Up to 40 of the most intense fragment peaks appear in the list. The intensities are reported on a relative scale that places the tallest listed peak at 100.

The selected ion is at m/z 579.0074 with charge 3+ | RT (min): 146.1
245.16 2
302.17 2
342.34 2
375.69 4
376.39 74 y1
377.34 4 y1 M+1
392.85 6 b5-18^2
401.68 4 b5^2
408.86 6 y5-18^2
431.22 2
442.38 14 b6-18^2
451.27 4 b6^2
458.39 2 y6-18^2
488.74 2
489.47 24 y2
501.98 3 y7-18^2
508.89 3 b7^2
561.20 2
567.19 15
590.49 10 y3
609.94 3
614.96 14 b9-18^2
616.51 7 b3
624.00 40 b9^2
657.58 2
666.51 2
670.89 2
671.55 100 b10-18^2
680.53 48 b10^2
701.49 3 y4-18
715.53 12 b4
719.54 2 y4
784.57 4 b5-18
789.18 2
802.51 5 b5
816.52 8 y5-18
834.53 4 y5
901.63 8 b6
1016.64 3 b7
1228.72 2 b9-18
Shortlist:
#1 [TMT6plex]-C[Carbamidomethyl]LIVSVDETIK[TMT6plex] (secure, 99%)
Mods: a TMT 6/10/11-plex tag on the N-terminus, carbamidomethylation on C1 and a TMT 6/10/11-plex tag on K11 | Chemical formula: C71[13C]8H137N15[15N]2O23S | Calculated monoisotopic mass: 1734.0003 Da | Cleavages seen: 8 of 10 | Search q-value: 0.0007 | Observed mass: 1734.000 Da | Cleavage: one end was not made by the enzyme | Residues the ladder does not order: C1-I3

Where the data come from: The specimen is from Homo sapiens. Conditions of this sample: run type: fraction series; strain: Jurkat; material: cells; health: T-cell acute lymphoblastic leukemia cell line; time: 4 hours; tmt channels: vehicle (DMSO) x3, ALV1 1 µM, ALV2 1 µM; fraction: 15. Digest: trypsin. MS2 spectra: CID, acquired on Orbitrap Fusion Lumos. Low-resolution MS/MS; allow 0.5 m/z on fragment masses.